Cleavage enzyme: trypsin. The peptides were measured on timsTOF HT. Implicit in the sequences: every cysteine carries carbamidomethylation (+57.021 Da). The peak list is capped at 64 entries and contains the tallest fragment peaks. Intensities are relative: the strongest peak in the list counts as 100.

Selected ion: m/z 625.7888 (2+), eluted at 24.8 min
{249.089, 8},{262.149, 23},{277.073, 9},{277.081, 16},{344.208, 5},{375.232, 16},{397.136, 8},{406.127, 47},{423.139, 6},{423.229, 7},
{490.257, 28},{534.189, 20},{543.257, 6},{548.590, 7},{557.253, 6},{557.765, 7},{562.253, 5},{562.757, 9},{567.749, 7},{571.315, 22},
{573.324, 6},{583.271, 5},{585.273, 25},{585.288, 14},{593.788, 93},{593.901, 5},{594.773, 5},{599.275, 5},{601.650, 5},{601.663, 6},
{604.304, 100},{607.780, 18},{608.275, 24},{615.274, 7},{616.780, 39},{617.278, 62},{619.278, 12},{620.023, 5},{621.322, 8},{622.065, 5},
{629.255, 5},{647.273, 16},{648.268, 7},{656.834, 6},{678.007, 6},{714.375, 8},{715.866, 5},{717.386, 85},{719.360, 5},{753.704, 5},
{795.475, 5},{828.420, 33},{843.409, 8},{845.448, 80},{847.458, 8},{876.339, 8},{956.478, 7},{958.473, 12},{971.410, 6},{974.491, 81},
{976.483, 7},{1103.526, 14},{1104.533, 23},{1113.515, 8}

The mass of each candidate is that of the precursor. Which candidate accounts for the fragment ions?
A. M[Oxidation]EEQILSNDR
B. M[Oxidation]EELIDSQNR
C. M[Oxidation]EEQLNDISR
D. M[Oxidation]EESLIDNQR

C
b and y ions matched: 10 for A, 7 for B, 14 for C and 6 for D.

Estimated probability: 0.99
Labelled peaks: 604.304 (y5), 593.788 (p-CH4SO^2), 717.386 (y6), 974.491 (y8), 845.448 (y7), 617.278 (p-NH3^2), 406.127 (b3), 616.780 (p-H2O^2), 828.420 (y7-NH3), 490.257 (y4), 262.149 (y2), 534.189 (b4), 375.232 (y3), 647.273 (b5), 277.081 (b2), 1103.526 (y9), 619.278 (a5), 876.339 (b7), 249.089 (a2), 956.478 (y8-H2O), 423.229 (y7^2), 543.257 (y9-H2O^2), 971.410 (b8-H2O), 583.271 (b5-CH4SO), 629.255 (b5-H2O)